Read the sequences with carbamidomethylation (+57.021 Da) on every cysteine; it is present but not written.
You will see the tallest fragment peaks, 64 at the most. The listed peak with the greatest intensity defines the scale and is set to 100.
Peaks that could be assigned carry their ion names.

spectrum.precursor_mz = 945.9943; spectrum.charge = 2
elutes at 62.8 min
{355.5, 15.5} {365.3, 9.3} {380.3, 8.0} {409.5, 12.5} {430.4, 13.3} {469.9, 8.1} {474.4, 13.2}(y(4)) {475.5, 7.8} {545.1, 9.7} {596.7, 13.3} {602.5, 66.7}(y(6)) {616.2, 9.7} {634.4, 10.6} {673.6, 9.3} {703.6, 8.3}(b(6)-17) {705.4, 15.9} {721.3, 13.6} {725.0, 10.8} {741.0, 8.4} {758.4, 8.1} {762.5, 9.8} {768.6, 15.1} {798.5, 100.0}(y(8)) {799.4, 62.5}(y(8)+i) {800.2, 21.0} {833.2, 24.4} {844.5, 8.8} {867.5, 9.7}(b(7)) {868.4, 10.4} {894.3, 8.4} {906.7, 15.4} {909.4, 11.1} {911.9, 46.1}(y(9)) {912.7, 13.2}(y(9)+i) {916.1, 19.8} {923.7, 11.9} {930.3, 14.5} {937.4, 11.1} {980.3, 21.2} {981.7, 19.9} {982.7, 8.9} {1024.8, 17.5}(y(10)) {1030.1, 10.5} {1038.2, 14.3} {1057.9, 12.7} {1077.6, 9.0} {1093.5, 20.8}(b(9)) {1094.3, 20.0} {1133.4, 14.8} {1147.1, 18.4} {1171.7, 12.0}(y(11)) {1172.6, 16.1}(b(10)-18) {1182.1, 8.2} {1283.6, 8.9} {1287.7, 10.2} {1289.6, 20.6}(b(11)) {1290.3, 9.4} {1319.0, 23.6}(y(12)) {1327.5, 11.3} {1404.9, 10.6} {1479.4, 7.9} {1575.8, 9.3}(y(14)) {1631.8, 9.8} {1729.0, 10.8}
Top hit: LAMQEFM[Oxidation]ILPVGASSFK[Label:13C(6)] (0.99)
Molecular formula: C80[13C]6H137N19O24S2; Bonds covered: 8 of 16; From protein: Beta-enolase (Eno3, P21550); Protein's organism: Mus musculus; Neutral mass: 1889.974 Da

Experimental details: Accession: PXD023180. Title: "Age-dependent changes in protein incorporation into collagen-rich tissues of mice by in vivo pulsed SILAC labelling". The material is from Mus musculus. Bone/cartilage: DTT/IAA, 4 M GuHCl, trypsin; plasma and cryomilled skin: urea/SDS extraction, methanol/chloroform precipitation, trypsin; C18 SPE. Nano-LC (50 cm EASY-Spray, 60 min gradient) on Orbitrap Fusion Lumos or Q Exactive HF. The sample: treatment: pulsed SILAC heavy lysine diet. Protease for the digest: trypsin. Tandem mass spectra were obtained by CID. Expect fragment mass errors of up to 0.5 m/z.